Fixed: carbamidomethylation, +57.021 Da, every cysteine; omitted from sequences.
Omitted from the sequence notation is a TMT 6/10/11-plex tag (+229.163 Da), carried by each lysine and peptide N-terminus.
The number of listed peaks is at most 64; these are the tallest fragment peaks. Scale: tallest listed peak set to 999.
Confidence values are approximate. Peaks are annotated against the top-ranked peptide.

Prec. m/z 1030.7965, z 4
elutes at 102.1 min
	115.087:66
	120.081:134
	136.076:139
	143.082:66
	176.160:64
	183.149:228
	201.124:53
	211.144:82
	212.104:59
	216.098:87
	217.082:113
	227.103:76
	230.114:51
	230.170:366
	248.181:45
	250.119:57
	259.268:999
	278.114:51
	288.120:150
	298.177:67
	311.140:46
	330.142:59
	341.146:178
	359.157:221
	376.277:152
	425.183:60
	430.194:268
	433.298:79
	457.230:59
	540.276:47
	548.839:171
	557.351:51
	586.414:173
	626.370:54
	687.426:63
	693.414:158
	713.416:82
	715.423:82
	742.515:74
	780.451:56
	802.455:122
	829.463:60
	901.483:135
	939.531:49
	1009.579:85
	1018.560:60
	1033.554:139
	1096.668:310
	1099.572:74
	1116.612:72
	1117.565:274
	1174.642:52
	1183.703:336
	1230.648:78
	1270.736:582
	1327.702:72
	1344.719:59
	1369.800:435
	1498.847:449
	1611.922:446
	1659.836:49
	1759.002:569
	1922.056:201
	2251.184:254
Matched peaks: y1 = 376.277 | y3 = 586.414 | y4 = 742.515 | y8 = 1096.668 | y8^2+ = 548.839 | y9 = 1183.703 | y10 = 1270.736 | y11 = 1369.800 | y12 = 1498.847 | y13 = 1611.922 | y14 = 1759.002 | y15 = 1922.056 | y16^2+ = 1018.560 | y18 = 2251.184 | int PI-CO = 183.149 | int LS = 201.124 | int PI = 211.144 | int SQ = 216.098 | int SE = 217.082 | int NY-CO = 250.119 | int NY = 278.114 | int PIS = 298.177 | int YF = 311.140 | int SQN = 330.142 | int NYF = 425.183 | int PISQN = 540.276 | int LSEK = 687.426 | int EKLD = 715.423 | imm(F) = 120.081 | imm(Y) = 136.076 | intact tag = 230.170
Assignment: EALSEKLDEADPISQNYFLEVSSPGAERPLK (fairly confident, 90%)
Formula: C175[13C]12H298N41[15N]3O59; Theoretical neutral mass: 4119.1984 Da; Mass error: -10.1 ppm; Cleavages seen: 13 of 30; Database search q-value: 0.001; Peptide ends: one end was not made by the enzyme

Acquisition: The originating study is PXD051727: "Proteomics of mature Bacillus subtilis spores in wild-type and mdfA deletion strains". This one is from Bacillus subtilis PY79. Experimental condition: strain: PY79; material: mature spores; extract: high pH reversed-phase peptide fraction; fraction: 4. Protein cleavage by trypsin. MS used: Orbitrap Fusion.